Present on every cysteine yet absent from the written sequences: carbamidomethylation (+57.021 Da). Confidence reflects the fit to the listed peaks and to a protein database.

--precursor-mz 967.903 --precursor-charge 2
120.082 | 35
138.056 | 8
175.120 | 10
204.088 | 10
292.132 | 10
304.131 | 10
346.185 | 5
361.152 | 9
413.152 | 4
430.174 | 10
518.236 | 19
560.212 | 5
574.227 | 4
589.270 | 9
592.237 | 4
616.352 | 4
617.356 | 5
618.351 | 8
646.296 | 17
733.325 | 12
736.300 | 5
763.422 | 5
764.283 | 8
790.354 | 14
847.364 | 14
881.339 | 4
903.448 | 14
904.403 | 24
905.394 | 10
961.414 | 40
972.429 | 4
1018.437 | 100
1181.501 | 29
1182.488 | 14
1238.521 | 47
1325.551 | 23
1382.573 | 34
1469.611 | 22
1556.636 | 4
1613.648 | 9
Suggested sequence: SSFGSSGSGYGGGGGSGAGS(+27.99)GNR (85%)
Matched intensity: 81%
Peak labels: 120.08 = F immonium; 175.12 = y1; 292.13 = internal SFG; 304.13 = b3-H2O; 346.19 = y3; 361.15 = b4-H2O; 518.24 = y5; 589.27 = y6; 592.24 = b7-H2O; 646.30 = y7; 733.33 = y8; 736.30 = b9-H2O; 790.35 = y9; 847.36 = y10; 904.40 = y11; 961.41 = y12; 1018.44 = y13; 1181.50 = y14; 1238.52 = y15; 1325.55 = y16; 1382.57 = y17; 1469.61 = y18; 1556.64 = y19; 1613.65 = y20

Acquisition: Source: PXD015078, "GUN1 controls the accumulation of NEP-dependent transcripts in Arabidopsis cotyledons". Sample source (organism): Arabidopsis thaliana. Sample details: strain: Col-0; genotype: wild type; material: seedlings (cotyledons); treatment: lincomycin; time: 6 days after sowing; extract: soluble protein fraction. Proteolysis was carried out with trypsin. The peptides were measured on Q Exactive.